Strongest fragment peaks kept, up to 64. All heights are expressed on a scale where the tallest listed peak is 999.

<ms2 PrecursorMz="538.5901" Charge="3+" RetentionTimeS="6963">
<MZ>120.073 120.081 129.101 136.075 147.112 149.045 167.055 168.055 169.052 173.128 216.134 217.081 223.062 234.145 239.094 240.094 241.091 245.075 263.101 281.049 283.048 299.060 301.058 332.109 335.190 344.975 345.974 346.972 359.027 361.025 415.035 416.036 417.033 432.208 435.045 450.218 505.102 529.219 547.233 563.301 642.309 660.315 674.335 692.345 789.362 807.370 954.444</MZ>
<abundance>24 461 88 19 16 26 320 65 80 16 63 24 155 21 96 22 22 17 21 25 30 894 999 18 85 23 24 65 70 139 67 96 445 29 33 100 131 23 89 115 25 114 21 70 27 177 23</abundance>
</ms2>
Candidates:
#1 SKTDDLFDELDTSK: 99%
Modified residues: none
Monoisotopic mass: 1612.7468 Da
Precursor mass error: +1.0 ppm
Share of listed intensity explained: 28%
Bonds covered: 11 of 13
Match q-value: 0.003
Neutral mass: 1612.748 Da
Residues whose order the peaks leave open: S1-K2, T3-D4
Ion assignments: F immonium (120.081); y1-H2O (129.101); y1 (147.112); b2 (216.134); y2 (234.145); int(TDD) (332.109); y3 (335.190); b4 (432.208); y4 (450.218); b5-H2O (529.219); b5 (547.233); y5 (563.301); b6-H2O (642.309); b6 (660.315); y6-H2O (674.335); y6 (692.345); y7 (807.370); y8 (954.444)

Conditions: Taxonomy: Arabidopsis thaliana. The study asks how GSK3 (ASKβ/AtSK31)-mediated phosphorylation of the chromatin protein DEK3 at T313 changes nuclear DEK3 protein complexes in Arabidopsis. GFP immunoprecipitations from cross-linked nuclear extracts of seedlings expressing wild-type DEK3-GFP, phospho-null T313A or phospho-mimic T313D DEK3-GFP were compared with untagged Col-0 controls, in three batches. Recorded for this sample: material: seedling nuclei; time: 10 days old; genotype: DEK3 T313A-GFP (phospho-null); treatment: GFP immunoprecipitation; extract: anti-GFP pull-down of cross-linked nuclear extract. Peptides were produced with trypsin as the protease. Acquired on Q Exactive with HCD.